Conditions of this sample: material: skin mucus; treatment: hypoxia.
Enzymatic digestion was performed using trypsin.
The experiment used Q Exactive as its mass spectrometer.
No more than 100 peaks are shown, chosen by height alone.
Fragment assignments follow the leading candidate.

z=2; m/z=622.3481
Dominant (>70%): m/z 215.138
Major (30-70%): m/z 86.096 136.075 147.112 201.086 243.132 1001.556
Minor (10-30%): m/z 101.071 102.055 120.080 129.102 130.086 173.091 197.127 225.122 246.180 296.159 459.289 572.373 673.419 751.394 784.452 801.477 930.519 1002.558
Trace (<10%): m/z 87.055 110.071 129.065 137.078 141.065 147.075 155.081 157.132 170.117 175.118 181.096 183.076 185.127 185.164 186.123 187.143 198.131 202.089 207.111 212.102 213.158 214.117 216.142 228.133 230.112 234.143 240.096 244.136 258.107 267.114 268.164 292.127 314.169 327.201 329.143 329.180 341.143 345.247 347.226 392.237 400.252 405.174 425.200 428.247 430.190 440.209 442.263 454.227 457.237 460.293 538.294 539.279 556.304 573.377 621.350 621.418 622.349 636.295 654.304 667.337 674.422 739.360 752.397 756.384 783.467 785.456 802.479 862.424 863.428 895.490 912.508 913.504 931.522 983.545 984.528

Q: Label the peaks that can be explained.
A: 147.112 = y1 +K, 246.180 = y2 +V, 345.247 = y3 +V, 459.289 = y4 +N, 572.373 = y5 +L, 673.419 = y6 +T, 801.477 = y7 +Q, 930.519 = y8 +E, 1001.556 = y9 +A, 243.132 = b2 +EL, 314.169 = b3 +A, 129.102 = y1-H2O, 130.086 = y1-NH3, 442.263 = y4-NH3, 783.467 = y7-H2O, 784.452 = y7-NH3, 392.237 = y7-H2O++, 912.508 = y8-H2O, 983.545 = y9-H2O, 984.528 = y9-NH3, 225.122 = b2-H2O, 296.159 = b3-H2O, 425.200 = b4-H2O, 654.304 = b6-H2O, 102.055 = a1, 215.138 = a2, 157.132 = internal LA-CO, 173.091 = internal AE-CO, 183.076 = internal AE-H2O, 185.127 = internal LA, 186.123 = internal NV-CO, 201.086 = internal AE, 212.102 = internal QT-H2O, 214.117 = internal NV, 228.133 = internal LN, 230.112 = internal QT, 240.096 = internal EQ-H2O, 258.107 = internal EQ, 327.201 = internal LNV, 329.143 = internal AEQ, 329.180 = internal TLN, 428.247 = internal TLNV, 430.190 = internal AEQT, 457.237 = internal QTLN, 86.096 = L/I immonium, 87.055 = N immonium, 101.071 = Q immonium, 202.089 = internal AE 13C, 216.142 = a2 13C, 244.136 = b2 13C, 460.293 = y4 13C, 573.377 = y5 13C, 674.422 = y6 13C, 785.456 = y7-NH3 13C, 802.479 = y7 13C, 913.504 = y8-H2O 13C, 931.522 = y8 13C, 1002.558 = y9 13C

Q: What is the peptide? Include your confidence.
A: ELAEQTLNVVK [99%]